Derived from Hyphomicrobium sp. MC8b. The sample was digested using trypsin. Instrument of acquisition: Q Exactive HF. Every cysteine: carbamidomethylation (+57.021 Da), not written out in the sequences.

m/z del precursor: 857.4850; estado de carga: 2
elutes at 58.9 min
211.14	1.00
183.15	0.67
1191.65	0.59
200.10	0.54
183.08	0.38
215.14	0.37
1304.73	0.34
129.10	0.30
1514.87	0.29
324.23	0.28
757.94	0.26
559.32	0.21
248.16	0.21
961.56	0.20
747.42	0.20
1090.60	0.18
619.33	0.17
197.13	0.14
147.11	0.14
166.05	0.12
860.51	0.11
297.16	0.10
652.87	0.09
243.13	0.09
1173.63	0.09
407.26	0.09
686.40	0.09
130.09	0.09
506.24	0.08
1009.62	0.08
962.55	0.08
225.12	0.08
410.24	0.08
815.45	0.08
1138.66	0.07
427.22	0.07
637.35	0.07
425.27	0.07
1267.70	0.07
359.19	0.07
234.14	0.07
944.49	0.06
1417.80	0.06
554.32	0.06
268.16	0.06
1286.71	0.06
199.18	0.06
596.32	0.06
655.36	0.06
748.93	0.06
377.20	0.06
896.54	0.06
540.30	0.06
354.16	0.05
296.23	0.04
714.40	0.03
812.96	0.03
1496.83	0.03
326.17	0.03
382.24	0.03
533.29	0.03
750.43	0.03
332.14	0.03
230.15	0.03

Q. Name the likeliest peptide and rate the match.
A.
  AQPLITETLKLEETK - 0.99

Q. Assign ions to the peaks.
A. 129.10 [y1-18], 130.09 [y1-17], 147.11 [y1], 183.08 [b2-17], 183.15 [int(PL-28)], 197.13 [int(IT-18)], 200.10 [b2], 211.14 [int(PL)], 215.14 [int(IT)], 225.12 [int(LE-18)], 230.15 [y2-18], 243.13 [int(LE)], 248.16 [y2], 297.16 [b3], 324.23 [int(PLI)], 332.14 [int(TET)], 359.19 [y3-18], 377.20 [y3], 382.24 [a4], 410.24 [b4], 425.27 [int(PLIT)], 506.24 [y4], 554.32 [int(PLITE)], 596.32 [y10^2], 619.33 [y5], 652.87 [y11^2], 655.36 [int(PLITET)], 747.42 [y6], 748.93 [y13-18^2], 757.94 [y13^2], 812.96 [y14-18^2], 860.51 [y7], 961.56 [y8], 1090.60 [y9], 1173.63 [y10-18], 1191.65 [y10], 1304.73 [y11], 1514.87 [y13]

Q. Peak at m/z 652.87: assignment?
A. The signal at m/z 652.87 is annotated y11^2: the last 11 residues (ITETLKLEETK), charge 2+.

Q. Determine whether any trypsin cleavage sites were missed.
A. The chain stayed uncut after K10, which makes 1.